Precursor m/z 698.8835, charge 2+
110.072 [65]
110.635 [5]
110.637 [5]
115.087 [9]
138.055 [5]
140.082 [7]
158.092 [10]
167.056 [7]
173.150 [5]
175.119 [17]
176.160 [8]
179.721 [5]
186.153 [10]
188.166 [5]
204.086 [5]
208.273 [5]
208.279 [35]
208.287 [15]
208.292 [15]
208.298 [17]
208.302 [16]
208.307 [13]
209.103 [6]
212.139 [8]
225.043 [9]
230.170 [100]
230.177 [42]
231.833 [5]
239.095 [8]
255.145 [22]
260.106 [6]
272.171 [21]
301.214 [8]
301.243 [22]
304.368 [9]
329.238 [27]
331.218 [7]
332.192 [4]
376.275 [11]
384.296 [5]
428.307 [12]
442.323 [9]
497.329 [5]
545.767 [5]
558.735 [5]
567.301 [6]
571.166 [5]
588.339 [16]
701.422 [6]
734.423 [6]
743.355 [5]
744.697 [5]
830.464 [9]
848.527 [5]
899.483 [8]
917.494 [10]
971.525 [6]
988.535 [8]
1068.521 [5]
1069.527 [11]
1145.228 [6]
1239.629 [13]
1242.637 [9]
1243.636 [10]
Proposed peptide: [TMT6plex]-VVC[Carbamidomethyl]LESAHPR [0.99]
PTMs: a TMT 6/10/11-plex tag on the N-terminus and carbamidomethylation on C3 | Intensity explained: 46% | Protein: LEM domain-containing protein 2 (LEMD2, Q8NC56) | Protein's organism: Homo sapiens | Order taken from the database: none
Assigned peaks: immonium H at 110.072; y1-NH3 at 158.092; y1 at 175.119; whole tag at 230.170; y2-NH3 at 255.145; y2 at 272.171; a1 at 301.243; b1 at 329.238; b2 at 428.307; y5 at 567.301; b3 at 588.339; b4 at 701.422; b5 at 830.464; b6-H2O at 899.483; b6 at 917.494; b7 at 988.535; y9 at 1068.521

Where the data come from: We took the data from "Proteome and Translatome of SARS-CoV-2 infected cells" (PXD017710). The biological source of the sample is Homo sapiens. The protease used was trypsin. Which instrument and fragmentation? Q Exactive HF and HCD.